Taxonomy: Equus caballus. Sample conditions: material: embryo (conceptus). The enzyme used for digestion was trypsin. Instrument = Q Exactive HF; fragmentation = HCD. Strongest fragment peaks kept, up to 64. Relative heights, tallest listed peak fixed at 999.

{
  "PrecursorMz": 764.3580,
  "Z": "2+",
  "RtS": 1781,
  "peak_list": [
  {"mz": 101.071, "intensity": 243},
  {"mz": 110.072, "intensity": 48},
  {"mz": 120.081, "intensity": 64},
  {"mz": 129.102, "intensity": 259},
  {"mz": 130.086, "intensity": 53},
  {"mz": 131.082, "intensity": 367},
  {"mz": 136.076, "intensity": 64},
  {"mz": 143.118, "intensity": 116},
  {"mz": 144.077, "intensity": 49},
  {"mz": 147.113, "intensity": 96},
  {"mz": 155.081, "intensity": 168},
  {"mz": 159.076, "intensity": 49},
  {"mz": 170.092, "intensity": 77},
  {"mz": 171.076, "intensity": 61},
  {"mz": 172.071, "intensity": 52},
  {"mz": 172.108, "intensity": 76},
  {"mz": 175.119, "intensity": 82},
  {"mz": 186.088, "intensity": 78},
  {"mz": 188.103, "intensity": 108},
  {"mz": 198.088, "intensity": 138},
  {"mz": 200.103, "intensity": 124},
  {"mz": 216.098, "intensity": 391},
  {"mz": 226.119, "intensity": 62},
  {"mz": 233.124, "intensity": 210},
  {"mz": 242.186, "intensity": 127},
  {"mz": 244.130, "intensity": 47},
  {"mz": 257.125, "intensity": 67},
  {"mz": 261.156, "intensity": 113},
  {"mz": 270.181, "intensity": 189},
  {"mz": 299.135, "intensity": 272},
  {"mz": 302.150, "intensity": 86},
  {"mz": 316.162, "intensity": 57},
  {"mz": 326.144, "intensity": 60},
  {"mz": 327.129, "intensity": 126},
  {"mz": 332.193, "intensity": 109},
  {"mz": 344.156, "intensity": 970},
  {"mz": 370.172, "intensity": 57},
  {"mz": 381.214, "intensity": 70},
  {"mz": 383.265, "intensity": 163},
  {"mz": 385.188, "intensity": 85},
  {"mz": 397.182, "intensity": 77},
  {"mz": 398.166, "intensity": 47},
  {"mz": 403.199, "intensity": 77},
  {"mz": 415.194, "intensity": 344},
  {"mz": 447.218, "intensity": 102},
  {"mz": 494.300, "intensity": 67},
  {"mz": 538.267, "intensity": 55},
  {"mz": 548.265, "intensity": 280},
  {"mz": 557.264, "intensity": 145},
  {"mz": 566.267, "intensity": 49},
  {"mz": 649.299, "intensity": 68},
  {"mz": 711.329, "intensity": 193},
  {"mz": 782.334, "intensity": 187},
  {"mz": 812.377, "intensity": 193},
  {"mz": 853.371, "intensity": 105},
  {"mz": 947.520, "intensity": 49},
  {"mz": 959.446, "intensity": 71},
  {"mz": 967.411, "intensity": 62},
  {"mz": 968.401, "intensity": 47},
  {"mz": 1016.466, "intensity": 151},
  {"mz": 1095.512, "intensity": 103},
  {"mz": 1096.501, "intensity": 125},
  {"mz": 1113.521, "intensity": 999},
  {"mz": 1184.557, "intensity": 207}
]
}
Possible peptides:
  [Carbamidomethyl]-TGQAPGFTYTDANK: more likely than not
Assigned peaks: 101.071 = imm. Q, 120.081 = imm. F, 129.102 = y1-H2O, 130.086 = y1-NH3, 131.082 = a1, 136.076 = imm. Y, 147.113 = y1, 155.081 = PG internal, 159.076 = b1, 172.108 = QA-CO internal, 186.088 = GQ internal, 188.103 = a2, 198.088 = b2-H2O, 200.103 = QA internal, 216.098 = b2, 226.119 = APG internal, 244.130 = y2-NH3, 257.125 = GQA internal, 261.156 = y2, 302.150 = PGF internal, 316.162 = a3, 326.144 = b3-H2O, 327.129 = b3-NH3, 332.193 = y3, 344.156 = b3, 397.182 = b4-H2O, 398.166 = b4-NH3, 403.199 = PGFT internal, 415.194 = b4, 447.218 = y4, 548.265 = y5, 557.264 = y10++, 711.329 = y6, 812.377 = y7, 959.446 = y8, 1016.466 = y9, 1095.512 = y10-H2O, 1096.501 = y10-NH3, 1113.521 = y10, 1184.557 = y11